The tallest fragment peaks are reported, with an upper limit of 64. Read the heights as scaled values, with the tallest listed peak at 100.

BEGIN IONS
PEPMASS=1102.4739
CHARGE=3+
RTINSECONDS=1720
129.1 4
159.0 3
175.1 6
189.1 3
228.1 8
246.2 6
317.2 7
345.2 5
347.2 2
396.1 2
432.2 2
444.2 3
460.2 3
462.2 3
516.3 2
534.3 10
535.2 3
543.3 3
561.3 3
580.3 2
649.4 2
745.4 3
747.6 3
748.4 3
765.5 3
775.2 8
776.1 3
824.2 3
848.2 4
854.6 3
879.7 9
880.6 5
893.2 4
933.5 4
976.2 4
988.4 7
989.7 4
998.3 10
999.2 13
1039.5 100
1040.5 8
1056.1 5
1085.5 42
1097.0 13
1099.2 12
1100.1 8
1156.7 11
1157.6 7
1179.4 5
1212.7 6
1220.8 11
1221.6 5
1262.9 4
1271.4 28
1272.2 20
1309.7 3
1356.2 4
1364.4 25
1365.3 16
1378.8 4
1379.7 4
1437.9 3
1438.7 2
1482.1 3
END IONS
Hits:
#1 STGVSFWTQDSDENEQERQSDTEDGSSKR - 0.99
PTMs: none | Theoretical neutral mass: 3304.3988 Da | Precursor mass error: +0.3 ppm | Bonds covered: 13 of 28 | Organism: Mus musculus | Order not fixed by the main ion series: S1-T2, Q9-D10, S11-D12, N14-E23, G25-K28
Interpreted peaks:
  159.0 imm(W)
  175.1 y1
  189.1 b2
  228.1 b3-H2O
  246.2 b3
  317.2 a4
  345.2 b4
  432.2 b5
  460.2 y4-NH3
  516.3 y5-H2O
  534.3 y5
  535.2 y5 isotope
  561.3 b6-H2O
  649.4 y6
  765.5 b7
  933.5 y16 2+
  998.3 y17 2+
  1099.2 y19 2+
  1156.7 b20 2+ or y20 2+
  1220.8 y21 2+
  1271.4 y22 2+
  1364.4 y23 2+

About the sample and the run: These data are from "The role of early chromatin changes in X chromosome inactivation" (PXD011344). The sample is from Mus musculus. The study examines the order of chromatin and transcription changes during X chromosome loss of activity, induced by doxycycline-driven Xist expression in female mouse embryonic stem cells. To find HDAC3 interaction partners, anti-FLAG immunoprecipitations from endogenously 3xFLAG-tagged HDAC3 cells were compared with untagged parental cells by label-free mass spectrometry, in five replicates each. Conditions of this sample: strain: TX1072 female embryonic stem cell line or derived clone; material: embryonic stem cell nuclear extract; extract: anti-FLAG immunoprecipitation, on-bead digest. Enzyme used for proteolysis: trypsin. Spectra from Orbitrap Fusion, fragmentation method HCD. Low-resolution MS/MS; allow 0.5 m/z on fragment masses.